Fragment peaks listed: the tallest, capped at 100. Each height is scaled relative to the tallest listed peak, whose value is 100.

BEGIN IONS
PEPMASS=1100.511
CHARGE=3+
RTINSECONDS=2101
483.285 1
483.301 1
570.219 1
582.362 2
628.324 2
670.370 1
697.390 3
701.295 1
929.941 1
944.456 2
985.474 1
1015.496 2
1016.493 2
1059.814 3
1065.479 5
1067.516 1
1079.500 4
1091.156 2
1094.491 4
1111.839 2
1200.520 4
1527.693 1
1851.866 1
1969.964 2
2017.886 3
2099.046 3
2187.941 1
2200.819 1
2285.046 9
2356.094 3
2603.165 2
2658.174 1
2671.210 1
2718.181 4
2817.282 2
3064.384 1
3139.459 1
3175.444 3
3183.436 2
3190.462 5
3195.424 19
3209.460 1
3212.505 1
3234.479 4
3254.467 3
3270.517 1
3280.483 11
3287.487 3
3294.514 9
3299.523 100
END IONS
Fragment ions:
670.370 → y6
2017.886 → y17
1094.491 → y19++ +GL
2285.046 → y20 +P
2356.094 → y21 +A
2603.165 → y23 +SC(cam)
2718.181 → y24 +D
2817.282 → y25 +V
582.362 → b6
697.390 → b7 +D
944.456 → b9 +SC(cam)
1015.496 → b10 +A
1527.693 → b28++
3299.523 → prec
1016.493 → b10 iso1
Rank 1: (cam)-ALGALVDSC(cam)APGLC(cam)PDWDSWDASKPVNNAR (prob. 30%)

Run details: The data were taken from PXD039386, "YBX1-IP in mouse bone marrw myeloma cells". The sample was taken from Mus musculus. Experimental condition: material: bone marrow myeloma cells; treatment: immunoprecipitation with anti-YBX1 antibody; extract: YBX1 immunoprecipitate, in-gel trypsin digest. Digestion was done with trypsin. Which instrument and fragmentation? Q Exactive HF and CID.